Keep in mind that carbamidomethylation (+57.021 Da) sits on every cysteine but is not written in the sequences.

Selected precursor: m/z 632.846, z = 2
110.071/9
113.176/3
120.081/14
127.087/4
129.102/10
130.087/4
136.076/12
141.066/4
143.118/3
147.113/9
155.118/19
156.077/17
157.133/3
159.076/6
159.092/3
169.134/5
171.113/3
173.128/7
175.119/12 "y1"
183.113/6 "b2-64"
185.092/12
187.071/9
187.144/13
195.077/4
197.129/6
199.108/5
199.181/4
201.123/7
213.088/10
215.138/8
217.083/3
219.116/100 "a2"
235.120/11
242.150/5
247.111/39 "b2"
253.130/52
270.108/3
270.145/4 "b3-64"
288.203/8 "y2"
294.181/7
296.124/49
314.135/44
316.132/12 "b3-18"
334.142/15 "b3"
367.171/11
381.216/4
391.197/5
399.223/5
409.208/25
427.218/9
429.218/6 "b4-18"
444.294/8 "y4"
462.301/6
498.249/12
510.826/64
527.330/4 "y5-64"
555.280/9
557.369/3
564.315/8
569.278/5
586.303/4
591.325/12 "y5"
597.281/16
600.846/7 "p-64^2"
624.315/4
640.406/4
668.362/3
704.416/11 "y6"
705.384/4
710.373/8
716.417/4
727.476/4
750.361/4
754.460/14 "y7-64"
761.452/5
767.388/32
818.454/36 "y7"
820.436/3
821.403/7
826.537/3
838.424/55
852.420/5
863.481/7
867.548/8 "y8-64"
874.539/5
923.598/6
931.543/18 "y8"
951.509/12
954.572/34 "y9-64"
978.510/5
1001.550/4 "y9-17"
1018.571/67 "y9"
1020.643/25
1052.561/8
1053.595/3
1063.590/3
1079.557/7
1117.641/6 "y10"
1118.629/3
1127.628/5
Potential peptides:
1) M(+15.99)VSINLM(+15.99)GVIR, probability 0.90
Mods: oxidation on M1 and oxidation on M7 | Intensity explained: 35% | Cleavages seen: 9 of 10 | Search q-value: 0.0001 | Precursor neutral mass: 1263.677 Da | Order not fixed by the main ion series: G8-V9

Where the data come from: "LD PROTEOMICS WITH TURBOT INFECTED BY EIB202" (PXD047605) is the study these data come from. The specimen is from Scophthalmus maximus. Experimental condition: material: liver lipid droplets; time: 48 hours post-injection; treatment: PBS injection (control). Digestion protease: trypsin. Recorded with HCD fragmentation (instrument: Q Exactive HF).